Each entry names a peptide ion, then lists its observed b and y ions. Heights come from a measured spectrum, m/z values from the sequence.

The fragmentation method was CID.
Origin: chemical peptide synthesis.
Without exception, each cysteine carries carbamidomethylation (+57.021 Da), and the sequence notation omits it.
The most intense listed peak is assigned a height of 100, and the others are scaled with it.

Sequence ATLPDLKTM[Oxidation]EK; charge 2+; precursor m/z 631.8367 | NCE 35
326.670	2	y5(2+)
383.229	5	b4
423.191	1	y3
440.726	3	y7(2+)
489.252	100	y8(2+)
498.256	1	b5
524.238	8	y4
545.794	39	y9(2+)
596.318	3	y10(2+)
611.340	2	b6
652.333	6	y5
765.417	13	y6
880.444	5	y7
977.497	47	y8
1090.581	2	y9
1116.561	2	b10

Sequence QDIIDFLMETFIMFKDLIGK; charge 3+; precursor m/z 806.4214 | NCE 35
244.093	3	b2
317.218	1	y3
357.177	7	b3
410.750	1	y7(2+)
430.302	4	y4
470.261	3	b4
476.270	4	y8(2+)
532.812	5	y9(2+)
545.329	6	y5
585.288	3	b5
606.346	4	y10(2+)
656.870	7	y11(2+)
673.424	7	y6
721.392	22	y12(2+)
732.356	4	b6
786.912	23	y13(2+)
820.493	8	y7
843.454	36	y14(2+)
845.440	3	b7
916.988	79	y15(2+)
936.967	2	b15(2+)
951.533	8	y8
974.502	100	y16(2+)
994.481	1	b16(2+)
1031.044	71	y17(2+)
1051.023	2	b17(2+)
1064.617	6	y9
1087.586	65	y18(2+)
1105.523	1	b9
1136.076	6	b19(2+)
1145.099	4	y19(2+)
1211.686	2	y10
1312.733	1	y11
1466.724	2	b12

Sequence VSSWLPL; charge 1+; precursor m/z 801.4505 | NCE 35
342.239	3	y3
528.318	5	y4
573.303	100	b5
670.356	2	b6

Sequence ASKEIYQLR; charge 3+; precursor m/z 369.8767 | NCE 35
159.076	8	b2
175.119	5	y1
208.611	5	b4(2+)
265.153	5	b5(2+)
287.171	2	b3
288.203	51	y2
290.166	30	y4(2+)
346.708	40	y5(2+)
410.714	16	b7(2+)
411.229	8	y6(2+)
416.214	100	b4
467.256	11	b8(2+)
475.277	86	y7(2+)
518.793	94	y8(2+)
529.298	32	b5
579.325	19	y4
692.409	6	y5
821.452	2	y6

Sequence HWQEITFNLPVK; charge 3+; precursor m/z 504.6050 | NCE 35
147.113	2	y1
228.663	2	y4(2+)
246.181	2	y2
291.127	10	b4(2+)
324.146	10	b2
343.234	18	y3
347.669	52	b5(2+)
359.218	22	y6(2+)
398.193	68	b6(2+)
409.742	68	y7(2+)
452.204	5	b3
456.318	12	y4
466.284	13	y8(2+)
471.727	4	b7(2+)
528.749	7	b8(2+)
530.805	1	y9(2+)
570.361	35	y5
581.247	80	b4
585.291	29	b9(2+)
633.817	7	b10(2+)
683.351	14	b11(2+)
694.331	42	b5
717.429	63	y6
795.378	13	b6
818.477	100	y7
931.561	2	y8
1056.490	2	b8

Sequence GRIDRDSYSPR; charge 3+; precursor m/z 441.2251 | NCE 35
136.589	5	y2(2+)
175.119	17	y1
180.106	3	y3(2+)
214.130	13	b2
261.637	2	y4(2+)
272.172	19	y2
299.675	22	b5(2+)
327.214	11	b3
357.188	100	b6(2+)
359.204	39	y3
362.667	3	y6(2+)
400.704	8	b7(2+)
442.241	3	b4
482.236	9	b8(2+)
498.231	30	y8(2+)
522.267	28	y4
525.752	61	b9(2+)
554.773	58	y9(2+)
574.278	16	b10(2+)
598.342	3	b5
609.299	52	y5
724.326	14	y6

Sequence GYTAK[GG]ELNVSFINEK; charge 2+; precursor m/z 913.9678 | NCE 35
276.155	2	y2
322.140	4	b3
390.198	25	y3
393.177	2	b4
503.282	18	y4
545.780	1	b9(2+)
589.296	1	b10(2+)
635.315	21	b5
650.351	28	y5
717.883	23	y11(2+)
719.372	5	b12(2+)
737.383	100	y6
753.402	23	y12(2+)
764.357	15	b6
776.394	2	b13(2+)
803.925	28	y13(2+)
836.451	32	y7
840.915	4	b14(2+)
877.441	28	b7
885.457	8	y14(2+)
950.494	56	y8
991.484	9	b8
1063.578	49	y9
1090.553	43	b9
1177.585	13	b10
1192.621	64	y10
1324.653	12	b11
1434.759	15	y11
1437.737	27	b12
1505.796	6	y12
1551.780	5	b13
1680.823	5	b14

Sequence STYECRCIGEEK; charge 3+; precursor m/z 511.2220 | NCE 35
189.087	5	b2
276.155	3	y2
446.221	2	y7(2+)
462.219	3	y4
479.181	3	b7(2+)
481.193	1	b4
526.237	5	y8(2+)
535.723	1	b8(2+)
590.758	10	y9(2+)
628.755	2	b10(2+)
672.290	100	y10(2+)
693.277	4	b11(2+)
722.813	4	y11(2+)

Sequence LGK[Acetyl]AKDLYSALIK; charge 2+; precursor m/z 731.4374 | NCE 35
260.197	16	y2
341.218	64	b3
373.281	11	y3
384.734	7	b7(2+)
412.255	29	b4
444.318	8	y4
461.766	2	y8(2+)
509.782	10	b9(2+)
525.813	5	y9(2+)
531.350	38	y5
540.350	13	b5
545.301	42	b10(2+)
561.332	4	y10(2+)
601.843	25	b11(2+)
646.385	59	y11(2+)
655.377	24	b6
658.385	9	b12(2+)
674.895	67	y12(2+)
694.413	28	y6
768.461	21	b7
807.497	42	y7
922.524	100	y8
931.525	28	b8
1018.557	10	b9
1050.619	80	y9
1089.594	55	b10
1121.656	81	y10
1202.678	81	b11
1291.762	1	y11
1315.762	56	b12

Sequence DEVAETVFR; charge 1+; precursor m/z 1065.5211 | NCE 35
344.145	2	b3
415.182	2	b4
421.256	2	y3
522.303	18	y4
544.225	2	b5
645.273	2	b6
651.346	2	y5
722.383	2	y6
744.341	2	b7
821.452	42	y7
891.409	2	b8
950.494	100	y8

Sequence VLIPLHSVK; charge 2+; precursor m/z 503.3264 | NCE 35
213.160	42	b2
326.244	15	b3
333.213	2	y3
340.708	8	y6(2+)
397.250	43	y7(2+)
453.792	4	y8(2+)
470.272	2	y4
583.356	2	y5
673.440	2	b6
680.409	100	y6
793.493	29	y7
859.540	2	b8
906.577	1	y8